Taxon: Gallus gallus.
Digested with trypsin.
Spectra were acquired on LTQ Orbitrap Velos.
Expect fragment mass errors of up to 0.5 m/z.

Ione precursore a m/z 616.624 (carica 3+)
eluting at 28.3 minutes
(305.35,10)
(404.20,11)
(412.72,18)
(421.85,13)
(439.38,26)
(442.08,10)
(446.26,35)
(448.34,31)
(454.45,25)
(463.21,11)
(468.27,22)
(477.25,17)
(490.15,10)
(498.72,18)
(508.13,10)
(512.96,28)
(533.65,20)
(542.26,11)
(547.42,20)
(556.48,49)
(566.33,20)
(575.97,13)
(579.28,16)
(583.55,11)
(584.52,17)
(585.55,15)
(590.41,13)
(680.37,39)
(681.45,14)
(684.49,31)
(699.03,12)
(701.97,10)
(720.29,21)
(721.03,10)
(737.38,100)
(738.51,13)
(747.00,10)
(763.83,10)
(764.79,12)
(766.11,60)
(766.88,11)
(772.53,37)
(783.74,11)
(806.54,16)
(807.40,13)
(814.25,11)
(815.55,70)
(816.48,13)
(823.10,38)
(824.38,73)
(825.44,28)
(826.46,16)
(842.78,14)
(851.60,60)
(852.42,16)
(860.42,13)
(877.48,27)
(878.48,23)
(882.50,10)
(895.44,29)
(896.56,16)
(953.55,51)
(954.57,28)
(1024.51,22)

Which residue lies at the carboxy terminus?
Lysine (K)

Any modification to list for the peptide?
Yes, modified as follows: oxidation on M15.

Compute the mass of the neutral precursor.
Taking the proton mass 1.00728 off the m/z and then multiplying by 3 gives 1846.850 Da.

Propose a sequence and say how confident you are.
- KFAVYGDTAASGNNM[+15.9949]TGK: secure, 99%

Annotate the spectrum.
737.38 = y7; 824.38 = y8; 851.60 = b17++; 953.55 = b9; 556.48 = b11++; 680.37 = y6; 823.10 = b16++; 772.53 = b15++; 446.26 = b4; 448.34 = y9++; 895.44 = y9; 512.96 = b10++; 825.44 = y8 isotope; 954.57 = b9 isotope; 1024.51 = b10; 566.33 = y5; 547.42 = b11-H2O++; 477.25 = b9++; 896.56 = y9 isotope; 681.45 = y6 isotope; 575.97 = b12-H2O++; 738.51 = y7 isotope; 860.42 = y17++; 699.03 = b14++; 882.50 = b8; 305.35 = b5++ or y3; 701.97 = y14++

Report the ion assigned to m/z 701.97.
m/z 701.97 is assigned as y14++, that is, the last 14 residues (YGDTAASGNNMTGK), charge 2+.